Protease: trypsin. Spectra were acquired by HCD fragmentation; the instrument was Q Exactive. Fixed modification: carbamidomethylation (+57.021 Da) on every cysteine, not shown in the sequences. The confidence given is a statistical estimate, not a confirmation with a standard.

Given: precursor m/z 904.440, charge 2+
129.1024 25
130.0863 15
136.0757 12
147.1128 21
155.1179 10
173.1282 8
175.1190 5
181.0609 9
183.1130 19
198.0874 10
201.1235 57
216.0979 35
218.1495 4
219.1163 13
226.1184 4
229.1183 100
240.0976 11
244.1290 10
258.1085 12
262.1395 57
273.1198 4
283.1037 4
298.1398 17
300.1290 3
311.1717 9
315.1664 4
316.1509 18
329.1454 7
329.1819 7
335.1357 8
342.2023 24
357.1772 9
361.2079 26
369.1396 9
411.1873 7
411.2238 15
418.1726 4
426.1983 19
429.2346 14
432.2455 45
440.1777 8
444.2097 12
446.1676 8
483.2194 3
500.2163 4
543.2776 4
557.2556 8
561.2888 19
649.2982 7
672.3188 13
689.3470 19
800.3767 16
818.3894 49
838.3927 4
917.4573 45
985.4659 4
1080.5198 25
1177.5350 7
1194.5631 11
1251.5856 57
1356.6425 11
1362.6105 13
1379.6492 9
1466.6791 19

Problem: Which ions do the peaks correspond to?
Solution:
147.1128 → y1 +K
262.1395 → y2 +D
361.2079 → y3 +V
432.2455 → y4 +A
561.2888 → y5 +E
689.3470 → y6 +Q
818.3894 → y7 +E
917.4573 → y8 +V
1080.5198 → y9 +Y
1194.5631 → y10 +N
1251.5856 → y11 +G
1379.6492 → y12 +Q
1466.6791 → y13 +S
229.1183 → b2 +ID
342.2023 → b3 +I
429.2346 → b4 +S
129.1024 → y1-18
130.0863 → y1-17
244.1290 → y2-18
543.2776 → y5-18
672.3188 → y6-17
800.3767 → y7-18
1177.5350 → y10-17
1362.6105 → y12-17
411.2238 → b4-18
201.1235 → a2
198.0874 → SQ-18 internal
216.0979 → SQ internal
240.0976 → EQ-18 internal
258.1085 → EQ internal
273.1198 → SQG internal
298.1398 → DIS-18 internal
300.1290 → QGN internal
311.1717 → ISQ-18 internal
316.1509 → DIS internal
329.1454 → QEA internal
329.1819 → ISQ internal
335.1357 → GNY internal
357.1772 → VEQ internal
444.2097 → DISQ internal
136.0757 → Imm-Y

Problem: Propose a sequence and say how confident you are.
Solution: IDISQGNYVEQEAVDK
Reliability: 0.99

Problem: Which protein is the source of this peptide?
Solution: Outer membrane protein assembly factor BamE (bamE, B6EKA6), residues 30 to 45.